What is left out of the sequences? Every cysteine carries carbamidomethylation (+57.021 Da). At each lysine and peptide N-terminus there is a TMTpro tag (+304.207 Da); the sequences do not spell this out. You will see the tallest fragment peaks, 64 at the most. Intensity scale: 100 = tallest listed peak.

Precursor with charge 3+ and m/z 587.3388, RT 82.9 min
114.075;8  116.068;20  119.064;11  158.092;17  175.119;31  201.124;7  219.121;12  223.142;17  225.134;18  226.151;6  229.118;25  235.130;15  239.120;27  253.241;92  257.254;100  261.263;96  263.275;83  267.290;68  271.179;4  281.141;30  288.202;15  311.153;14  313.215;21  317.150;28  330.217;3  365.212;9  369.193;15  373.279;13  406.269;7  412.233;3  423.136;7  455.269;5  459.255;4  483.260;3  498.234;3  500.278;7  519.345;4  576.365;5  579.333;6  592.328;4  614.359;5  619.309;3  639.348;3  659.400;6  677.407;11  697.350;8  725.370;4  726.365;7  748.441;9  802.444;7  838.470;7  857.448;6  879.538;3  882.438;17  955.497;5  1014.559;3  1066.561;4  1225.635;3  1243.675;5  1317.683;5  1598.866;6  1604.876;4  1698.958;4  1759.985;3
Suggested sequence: TLGTAINERPDLR
Conf.: very likely, 90%
PTMs: only the fixed ones
Molecular formula: C69[13C]7H131N21[15N]2O24
Calculated monoisotopic mass: 1758.9913 Da
Precursor error: +1.9 ppm
Intensity explained: 15%
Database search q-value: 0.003
Observed mass: 1758.995 Da
Residues the ladder does not order: I6-R9, P10-D11
Fragment assignments: 158.092 is y(1)-NH3; 175.119 is y(1); 271.179 is y(2)-NH3; 288.202 is y(2); 406.269 is b(1); 483.260 is y(4)-NH3; 500.278 is y(4); 519.345 is b(2); 576.365 is b(3); 639.348 is y(5)-NH3; 659.400 is b(4)-H2O; 677.407 is b(4); 748.441 is b(5); 882.438 is y(7)-NH3; 1066.561 is y(9)-NH3; 1243.675 is b(9)-NH3; 1759.985 is precursor

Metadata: Sample species: Cricetulus griseus. Peptides were generated by digestion with trypsin. The mass spectrometer was timsTOF Pro.